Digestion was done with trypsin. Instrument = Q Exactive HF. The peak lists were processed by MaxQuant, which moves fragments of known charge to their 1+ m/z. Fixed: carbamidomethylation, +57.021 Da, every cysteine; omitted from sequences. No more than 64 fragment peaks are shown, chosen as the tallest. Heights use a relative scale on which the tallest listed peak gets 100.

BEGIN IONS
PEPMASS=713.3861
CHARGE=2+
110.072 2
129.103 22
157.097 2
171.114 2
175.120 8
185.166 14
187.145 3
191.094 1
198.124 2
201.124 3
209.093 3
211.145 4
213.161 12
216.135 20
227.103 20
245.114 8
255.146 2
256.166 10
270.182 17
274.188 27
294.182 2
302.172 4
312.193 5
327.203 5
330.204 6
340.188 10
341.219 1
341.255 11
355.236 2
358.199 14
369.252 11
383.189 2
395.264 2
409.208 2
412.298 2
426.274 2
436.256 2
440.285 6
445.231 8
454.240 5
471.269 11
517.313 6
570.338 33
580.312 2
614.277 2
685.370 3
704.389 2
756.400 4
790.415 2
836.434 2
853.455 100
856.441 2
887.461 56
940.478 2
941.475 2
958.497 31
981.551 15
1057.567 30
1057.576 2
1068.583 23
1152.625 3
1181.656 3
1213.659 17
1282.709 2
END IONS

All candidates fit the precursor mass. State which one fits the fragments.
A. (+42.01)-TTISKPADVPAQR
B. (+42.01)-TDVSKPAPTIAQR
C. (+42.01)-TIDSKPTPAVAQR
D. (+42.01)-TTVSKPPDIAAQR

A fits best. Matched b and y ions by option: 13 for A, 2 for B, 2 for C and 4 for D.

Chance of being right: 0.99
Identified fragments:
m/z 175.120: y1
m/z 198.124: internal SK-H2O
m/z 201.124: internal IS
m/z 216.135: internal SK
m/z 227.103: b2-H2O
m/z 245.114: b2
m/z 302.172: internal TIS
m/z 330.204: a3
m/z 340.188: b3-H2O
m/z 358.199: b3
m/z 426.274: internal ISKP
m/z 445.231: b4
m/z 454.240: y4-NH3
m/z 471.269: y4
m/z 570.338: y5
m/z 685.370: y6
m/z 704.389: parent-H2O^2
m/z 756.400: y7
m/z 836.434: y8-NH3
m/z 853.455: y8
m/z 856.441: b8
m/z 981.551: y9
m/z 1068.583: y10
m/z 1282.709: y12